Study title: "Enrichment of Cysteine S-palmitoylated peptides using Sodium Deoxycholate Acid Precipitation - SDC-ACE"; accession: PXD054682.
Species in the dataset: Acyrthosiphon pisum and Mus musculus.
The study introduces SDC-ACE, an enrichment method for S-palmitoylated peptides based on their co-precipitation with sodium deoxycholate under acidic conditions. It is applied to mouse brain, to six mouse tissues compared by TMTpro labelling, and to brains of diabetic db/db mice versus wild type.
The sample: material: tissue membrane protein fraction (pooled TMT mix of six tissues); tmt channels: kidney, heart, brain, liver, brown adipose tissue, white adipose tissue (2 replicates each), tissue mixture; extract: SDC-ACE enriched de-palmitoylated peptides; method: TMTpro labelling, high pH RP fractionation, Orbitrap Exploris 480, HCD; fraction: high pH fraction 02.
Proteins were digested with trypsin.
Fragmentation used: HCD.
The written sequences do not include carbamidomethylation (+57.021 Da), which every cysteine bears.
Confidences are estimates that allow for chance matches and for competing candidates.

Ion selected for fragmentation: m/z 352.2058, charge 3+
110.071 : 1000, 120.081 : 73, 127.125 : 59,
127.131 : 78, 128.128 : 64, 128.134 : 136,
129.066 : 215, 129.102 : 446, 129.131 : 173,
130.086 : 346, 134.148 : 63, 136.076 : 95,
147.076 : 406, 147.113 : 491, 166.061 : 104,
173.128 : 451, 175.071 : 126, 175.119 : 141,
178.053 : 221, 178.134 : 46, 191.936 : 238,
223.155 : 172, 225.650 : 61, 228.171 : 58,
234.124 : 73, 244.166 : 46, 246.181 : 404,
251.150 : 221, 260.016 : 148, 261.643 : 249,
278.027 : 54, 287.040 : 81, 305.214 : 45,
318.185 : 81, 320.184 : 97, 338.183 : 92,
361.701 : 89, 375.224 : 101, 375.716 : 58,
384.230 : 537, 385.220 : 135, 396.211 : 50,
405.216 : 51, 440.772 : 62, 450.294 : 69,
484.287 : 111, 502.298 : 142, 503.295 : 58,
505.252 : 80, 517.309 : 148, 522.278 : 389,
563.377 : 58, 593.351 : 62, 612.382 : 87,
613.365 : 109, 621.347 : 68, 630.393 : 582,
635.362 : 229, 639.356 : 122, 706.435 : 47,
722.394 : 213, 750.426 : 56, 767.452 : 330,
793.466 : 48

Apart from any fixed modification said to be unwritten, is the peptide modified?
The answer is no.

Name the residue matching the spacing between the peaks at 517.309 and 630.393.
Gap 113.084: leucine or isoleucine (L/I), residue mass 113.084.

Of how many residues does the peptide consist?
Residues: 9.

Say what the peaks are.
| m/z | ion |
|---|---|
| 147.113 | y1 |
| 246.181 | y2 |
| 517.309 | y4 |
| 630.393 | y5 |
| 767.452 | y6 |
| 384.230 | y6(2+) |
| 440.772 | y7(2+) |
| 484.287 | y8(2+) |
| 175.071 | b2 |
| 405.216 | b7(2+) |
| 129.102 | y1-18 |
| 130.086 | y1-17 |
| 228.171 | y2-18 |
| 612.382 | y5-18 |
| 613.365 | y5-17 |
| 750.426 | y6-17 |
| 375.224 | y6-18(2+) |
| 375.716 | y6-17(2+) |
| 396.211 | b7-18(2+) |
| 147.076 | a2 |
| 223.155 | LH-28 internal |
| 251.150 | LH internal |
| 338.183 | SLH internal |
| 385.220 | IRD internal |
| 522.278 | HIRD internal |
| 110.071 | immonium H |

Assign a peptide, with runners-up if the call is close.
SSLHIRDVK, 0.99

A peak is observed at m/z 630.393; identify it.
m/z: 630.393 | Ion: y5 | Description: the last 5 residues (IRDVK), charge 1+